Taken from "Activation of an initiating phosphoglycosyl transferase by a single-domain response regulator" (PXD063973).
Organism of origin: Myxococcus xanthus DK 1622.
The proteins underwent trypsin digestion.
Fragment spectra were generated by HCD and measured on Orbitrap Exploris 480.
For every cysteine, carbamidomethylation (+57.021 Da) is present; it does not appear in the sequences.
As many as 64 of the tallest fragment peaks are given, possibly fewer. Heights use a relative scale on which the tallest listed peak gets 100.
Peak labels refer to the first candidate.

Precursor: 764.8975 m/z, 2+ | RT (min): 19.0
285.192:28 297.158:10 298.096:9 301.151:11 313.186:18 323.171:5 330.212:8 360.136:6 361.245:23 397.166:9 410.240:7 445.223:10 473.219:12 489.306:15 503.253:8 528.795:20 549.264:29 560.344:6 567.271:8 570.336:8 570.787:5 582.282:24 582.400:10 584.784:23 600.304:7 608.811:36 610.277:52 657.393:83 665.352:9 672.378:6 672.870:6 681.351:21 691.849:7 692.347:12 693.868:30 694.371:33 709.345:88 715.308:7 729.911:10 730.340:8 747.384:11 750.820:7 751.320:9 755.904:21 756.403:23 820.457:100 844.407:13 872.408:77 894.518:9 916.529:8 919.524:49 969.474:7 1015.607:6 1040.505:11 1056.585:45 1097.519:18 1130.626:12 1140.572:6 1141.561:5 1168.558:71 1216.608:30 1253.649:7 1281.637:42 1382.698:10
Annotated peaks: {"y3+": 361.245, "y5+": 489.306, "y6+": 560.344, "y7+": 657.393, "y8+": 820.457, "y9+": 919.524, "y10+": 1056.585, "y10++": 528.795, "y11+": 1216.608, "y11++": 608.811, "y12++": 665.352, "y13++": 693.868, "b4+": 313.186, "b5+": 473.219, "b6+": 610.277, "b7+": 709.345, "b8+": 872.408, "b10+": 1040.505, "b11+": 1097.519, "b11++": 549.264, "b12+": 1168.558, "b12++": 584.784, "b13+": 1281.637, "b14+": 1382.698, "b14++": 691.849, "y11-NH3++": 600.304, "a4+": 285.192, "a5+": 445.223, "a6+": 582.282, "a7+": 681.351, "a13+": 1253.649, "int PAGA": 297.158, "int CH": 298.096, "int CHV": 397.166, "int PAGAI": 410.240, "y13++ 13C": 694.371}
Top hit: AAGLCHVYPAGAITK
Assignment confidence: firm, 99%
Formula: C68H109N19O19S; Error: -4.1 ppm; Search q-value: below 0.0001; Observed mass: 1527.780 Da